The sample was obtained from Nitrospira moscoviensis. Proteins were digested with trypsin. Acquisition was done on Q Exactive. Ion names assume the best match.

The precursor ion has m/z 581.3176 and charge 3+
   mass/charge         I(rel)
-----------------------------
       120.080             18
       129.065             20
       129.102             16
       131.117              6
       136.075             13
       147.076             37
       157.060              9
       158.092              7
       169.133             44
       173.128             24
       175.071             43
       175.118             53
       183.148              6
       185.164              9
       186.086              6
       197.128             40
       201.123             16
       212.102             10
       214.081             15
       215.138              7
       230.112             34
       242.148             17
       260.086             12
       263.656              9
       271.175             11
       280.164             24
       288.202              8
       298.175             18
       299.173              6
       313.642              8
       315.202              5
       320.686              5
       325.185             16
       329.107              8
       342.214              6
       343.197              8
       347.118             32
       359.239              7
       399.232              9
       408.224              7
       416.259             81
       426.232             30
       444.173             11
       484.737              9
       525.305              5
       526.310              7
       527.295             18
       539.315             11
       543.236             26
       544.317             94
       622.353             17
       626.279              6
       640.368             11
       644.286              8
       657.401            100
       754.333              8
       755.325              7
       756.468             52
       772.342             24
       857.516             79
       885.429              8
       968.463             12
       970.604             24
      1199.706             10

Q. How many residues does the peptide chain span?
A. Length: 17 residues.

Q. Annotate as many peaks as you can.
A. {"y1+": 175.118, "y2+": 288.202, "y3+": 359.239, "y4+": 416.259, "y5+": 544.317, "y6+": 657.401, "y7+": 756.468, "y8+": 857.516, "y9+": 970.604, "y11+": 1199.706, "b2+": 175.071, "b4+": 347.118, "b5+": 444.173, "b6+": 543.236, "b7+": 644.286, "b8+": 772.342, "b9+": 885.429, "y1-NH3+": 158.092, "y2-NH3+": 271.175, "y3-NH3+": 342.214, "y4-NH3+": 399.232, "y5-NH3+": 527.295, "y6-NH3+": 640.368, "b2-H2O+": 157.060, "b3-H2O+": 214.081, "b4-H2O+": 329.107, "b7-H2O+": 626.279, "b8-H2O+": 754.333, "b8-NH3+": 755.325, "b10-H2O+": 968.463, "a2+": 147.076, "internal GA": 129.065, "internal PV-CO": 169.133, "internal VT-CO": 173.128, "internal QG": 186.086, "internal PV": 197.128, "internal VT": 201.123, "internal TQ-H2O": 212.102, "internal IT": 215.138, "internal TQ": 230.112, "internal QI": 242.148, "internal SGD": 260.086, "internal PVT-H2O": 280.164, "internal PVT": 298.175, "internal TQI-H2O": 325.185, "internal TQI": 343.197, "internal PVTQ": 426.232, "internal PVTQI": 539.315}

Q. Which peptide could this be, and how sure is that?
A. SSGDPVTQITVLQGAIR
P(correct): 0.99
Other possibilities: none

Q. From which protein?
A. Uncharacterized protein (NITMOv2_4858, A0A0K2GJV9), residues 71 to 87.

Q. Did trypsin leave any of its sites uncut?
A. None present.